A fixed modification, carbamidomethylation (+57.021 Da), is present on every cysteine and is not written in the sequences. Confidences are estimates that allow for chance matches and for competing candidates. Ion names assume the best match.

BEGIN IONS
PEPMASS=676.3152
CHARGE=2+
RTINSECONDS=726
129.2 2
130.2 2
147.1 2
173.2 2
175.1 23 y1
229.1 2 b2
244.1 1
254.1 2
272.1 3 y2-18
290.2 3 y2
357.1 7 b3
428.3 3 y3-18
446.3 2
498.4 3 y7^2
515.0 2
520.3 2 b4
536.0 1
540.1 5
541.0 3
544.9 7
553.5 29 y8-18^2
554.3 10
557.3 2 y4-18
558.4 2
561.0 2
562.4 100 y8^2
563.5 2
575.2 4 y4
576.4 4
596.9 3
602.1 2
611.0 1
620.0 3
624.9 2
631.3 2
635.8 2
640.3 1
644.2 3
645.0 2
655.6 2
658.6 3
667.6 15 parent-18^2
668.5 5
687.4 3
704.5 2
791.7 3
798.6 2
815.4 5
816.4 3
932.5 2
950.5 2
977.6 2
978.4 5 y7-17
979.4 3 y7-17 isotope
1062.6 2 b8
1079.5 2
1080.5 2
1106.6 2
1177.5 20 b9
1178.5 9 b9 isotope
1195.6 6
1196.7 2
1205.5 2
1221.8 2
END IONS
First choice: IDQYQEERDR (prob. 0.99)
Mass error: -0.4 ppm | Share of listed intensity explained: 67% | Bond coverage: 6 of 9 | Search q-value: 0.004 | Protein match: Cyclic nucleotide-binding domain-containing protein (eshA, A0A1P8QJB3) | Location: 192-201 | Species: Methylorubrum extorquens | Residues whose order the peaks leave open: I1-D2, Q5-E6, E7-R8

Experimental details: This one is from Methylorubrum extorquens PA1. Conditions of this sample: strain: PA1; material: bacterial cells. Proteins were digested with trypsin. The peptide ions were fragmented by HCD; the mass spectrometer was Orbitrap Fusion. Fragments were measured at unit resolution, so match them within 0.5 m/z.